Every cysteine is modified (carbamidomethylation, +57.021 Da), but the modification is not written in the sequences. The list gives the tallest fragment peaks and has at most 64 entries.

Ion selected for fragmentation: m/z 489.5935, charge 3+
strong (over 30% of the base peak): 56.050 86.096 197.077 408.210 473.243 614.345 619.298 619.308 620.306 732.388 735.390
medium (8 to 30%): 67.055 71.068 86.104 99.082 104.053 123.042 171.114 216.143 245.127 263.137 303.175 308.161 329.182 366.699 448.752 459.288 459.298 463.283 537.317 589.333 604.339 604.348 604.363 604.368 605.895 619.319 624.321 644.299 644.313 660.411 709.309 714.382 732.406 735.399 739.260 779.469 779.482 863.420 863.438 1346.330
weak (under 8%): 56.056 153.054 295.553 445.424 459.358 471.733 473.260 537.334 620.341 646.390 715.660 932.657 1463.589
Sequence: no peptide assigned
Measured neutral mass: 1465.759 Da

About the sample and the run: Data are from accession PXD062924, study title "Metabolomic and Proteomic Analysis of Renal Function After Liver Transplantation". Derived from Homo sapiens. The sample: run type: pooled QC; method: iterative MS/MS, 8 µl injection, HSA/immunoglobulin depleted. Proteolytic enzyme: trypsin. Precursor fragmentation: CID.